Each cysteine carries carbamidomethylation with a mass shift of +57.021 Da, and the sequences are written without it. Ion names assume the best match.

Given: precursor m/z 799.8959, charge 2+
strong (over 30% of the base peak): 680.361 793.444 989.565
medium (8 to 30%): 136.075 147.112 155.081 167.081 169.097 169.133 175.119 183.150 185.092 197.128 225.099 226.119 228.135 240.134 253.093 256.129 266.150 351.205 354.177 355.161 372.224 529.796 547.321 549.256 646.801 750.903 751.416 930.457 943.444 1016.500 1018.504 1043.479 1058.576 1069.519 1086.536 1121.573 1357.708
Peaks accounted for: 147.112 y1 +K, 680.361 y6, 793.444 y7 +L, 989.565 y9 +PV, 529.796 y10-H3PO4^2+, 240.134 b3-H2O, 750.903 p-H3PO4^2+, 167.081 internal-PS-H2O, 169.133 internal-PV-CO, 185.092 internal-PS, 197.128 internal-PV
ID: ASVGQS[Phospho]PVLPSTTFK
Confidence: very likely, 90%
Formula: C68H112N17O25P; Calculated mass: 1597.7753 Da; Matched intensity: 47%; Bond coverage: 4 of 14; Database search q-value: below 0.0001; Source protein: Regulation of nuclear pre-mRNA domain-containing protein 2 (Rprd2, Q6NXI6); Residues: 628-642; Protein's organism: Mus musculus

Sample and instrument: Sample from Mus musculus. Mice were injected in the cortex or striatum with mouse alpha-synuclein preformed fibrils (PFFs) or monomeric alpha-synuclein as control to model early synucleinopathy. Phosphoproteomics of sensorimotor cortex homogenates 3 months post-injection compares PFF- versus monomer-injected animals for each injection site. Recorded for this sample: strain: C57; material: sensorimotor cortex homogenate; treatment: alpha-synuclein preformed fibrils; time: 3 months post-injection; extract: phosphopeptide enrichment (PolyMAC). The peptides come from proteins digested with trypsin. Acquisition: HCD on Orbitrap Fusion Lumos.